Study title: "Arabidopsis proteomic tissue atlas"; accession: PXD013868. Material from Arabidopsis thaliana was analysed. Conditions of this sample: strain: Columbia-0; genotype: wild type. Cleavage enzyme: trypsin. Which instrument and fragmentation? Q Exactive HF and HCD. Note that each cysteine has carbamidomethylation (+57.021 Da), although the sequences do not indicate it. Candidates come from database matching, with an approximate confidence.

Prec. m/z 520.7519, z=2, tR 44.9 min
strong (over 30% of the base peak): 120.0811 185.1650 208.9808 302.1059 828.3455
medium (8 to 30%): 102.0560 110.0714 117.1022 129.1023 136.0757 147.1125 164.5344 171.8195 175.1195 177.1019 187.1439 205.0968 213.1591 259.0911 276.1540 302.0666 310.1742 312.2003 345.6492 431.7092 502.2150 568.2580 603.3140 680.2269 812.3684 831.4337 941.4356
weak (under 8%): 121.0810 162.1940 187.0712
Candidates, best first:
1. VIMEEEYK: 0.99
Mods: none
Formula: C46H73N9O16S
Calculated mass: 1039.4896 Da
Error: -0.3 ppm
Explained intensity: 39%
Precursor neutral mass: 1039.489 Da
Order taken from the database: M3-E4
Fragment annotation: 828.3455 is y6+, 185.1650 is a2+, 136.0757 is imm. Y, 129.1023 is y1-H2O+, 213.1591 is b2+, 568.2580 is y4+, 147.1125 is y1+, 941.4356 is y7+, 310.1742 is y2+, 102.0560 is imm. E